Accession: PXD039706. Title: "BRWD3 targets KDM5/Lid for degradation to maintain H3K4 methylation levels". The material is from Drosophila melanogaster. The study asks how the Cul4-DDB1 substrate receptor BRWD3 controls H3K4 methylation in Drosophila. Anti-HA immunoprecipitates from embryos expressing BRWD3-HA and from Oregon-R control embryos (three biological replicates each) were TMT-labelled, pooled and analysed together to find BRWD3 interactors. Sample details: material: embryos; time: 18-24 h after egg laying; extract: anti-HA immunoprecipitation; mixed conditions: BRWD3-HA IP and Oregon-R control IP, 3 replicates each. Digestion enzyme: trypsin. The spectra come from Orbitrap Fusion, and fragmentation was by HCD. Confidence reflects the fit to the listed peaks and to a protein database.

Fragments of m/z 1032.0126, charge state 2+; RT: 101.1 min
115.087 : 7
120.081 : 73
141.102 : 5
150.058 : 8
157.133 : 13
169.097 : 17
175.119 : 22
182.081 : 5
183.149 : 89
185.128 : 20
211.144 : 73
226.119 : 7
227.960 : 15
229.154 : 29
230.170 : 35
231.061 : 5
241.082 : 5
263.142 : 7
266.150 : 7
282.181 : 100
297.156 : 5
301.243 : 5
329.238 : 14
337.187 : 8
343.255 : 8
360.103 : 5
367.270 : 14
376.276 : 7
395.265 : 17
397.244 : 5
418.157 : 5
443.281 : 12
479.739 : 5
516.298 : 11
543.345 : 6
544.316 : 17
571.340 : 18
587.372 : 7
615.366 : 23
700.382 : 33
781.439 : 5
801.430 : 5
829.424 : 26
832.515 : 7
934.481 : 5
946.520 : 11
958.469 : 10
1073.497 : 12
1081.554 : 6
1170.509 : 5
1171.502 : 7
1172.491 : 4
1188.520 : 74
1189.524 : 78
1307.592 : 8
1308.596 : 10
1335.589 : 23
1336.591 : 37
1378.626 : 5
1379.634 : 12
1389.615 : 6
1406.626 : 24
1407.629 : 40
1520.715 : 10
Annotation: 120.081 [imm(F)]; 150.058 [y_1]; 230.170 [whole tag]; 263.142 [y_2]; 282.181 [int AIP]; 301.243 [a_1]; 329.238 [b_1]; 360.103 [int EDD]; 395.265 [int AIPI]; 443.281 [b_2]; 543.345 [a_3]; 544.316 [y_5]; 571.340 [b_3]; 700.382 [b_4]; 801.430 [a_5]; 829.424 [b_5]; 958.469 [b_6]; 1073.497 [b_7]; 1170.509 [b_8-H2O]; 1171.502 [b_8-NH3]; 1188.520 [b_8]; 1189.524 [b_8 M+1]; 1307.592 [a_9]; 1308.596 [a_9 M+1]; 1335.589 [b_9]; 1378.626 [a_10]; 1406.626 [b_10]; 1407.629 [b_10 M+1]
Proposed peptides:
1) [TMT6plex]-VNQEEEDDFAIPIALM (prob. 99%)
Molecular formula: C88[13C]4H144N19[15N]O31S; Precursor mass error: -1.2 ppm; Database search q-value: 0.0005; Observed mass: 2062.011 Da; Termini: one end was not made by the enzyme; Residues the ladder does not order: P12-A14